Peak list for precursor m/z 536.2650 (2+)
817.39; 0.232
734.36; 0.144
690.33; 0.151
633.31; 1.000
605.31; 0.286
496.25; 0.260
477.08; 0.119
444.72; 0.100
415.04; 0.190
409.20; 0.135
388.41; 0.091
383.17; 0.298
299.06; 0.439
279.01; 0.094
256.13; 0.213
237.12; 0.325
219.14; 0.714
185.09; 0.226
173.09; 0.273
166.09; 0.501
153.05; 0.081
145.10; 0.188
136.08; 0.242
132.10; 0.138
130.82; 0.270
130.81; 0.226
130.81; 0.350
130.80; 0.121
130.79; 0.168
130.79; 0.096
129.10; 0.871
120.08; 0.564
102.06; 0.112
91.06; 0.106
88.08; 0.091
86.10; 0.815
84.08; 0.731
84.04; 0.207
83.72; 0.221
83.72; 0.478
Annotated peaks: 633.31 (b5) | 86.10 (immonium L/I) | 120.08 (immonium F) | 166.09 (y1) | 237.12 (y2) | 383.17 (b3) | 605.31 (a5) | 496.25 (b4) | 817.39 (b7-H2O) | 84.04 (a1) | 734.36 (b6) | 409.20 (b7-H2O++) | 444.72 (b8-H2O++)
Sequences that fit:
* [Gln->pyro-Glu]-QRDLHTTAF, probability 0.99
Modified residues: cyclisation to pyroglutamate on the N-terminus | Elemental formula: C47H70N14O15 | Calculated monoisotopic mass: 1070.5145 Da | Mass error: +0.9 ppm | Bonds covered: 6 of 8 | Protein match: General transcription factor 3C polypeptide 1 (GTF3C1, Q12789) | Species: Homo sapiens | Order not shown by the fragments: Q1-D3

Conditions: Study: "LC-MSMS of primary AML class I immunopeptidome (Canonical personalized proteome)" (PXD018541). The sample derives from Homo sapiens. Sample details: material: leukemic blasts; clinical group: acute myeloid leukemia; extract: MHC class I peptides. The peptides were not produced by a protease digestion step. Spectra were acquired on Q Exactive HF.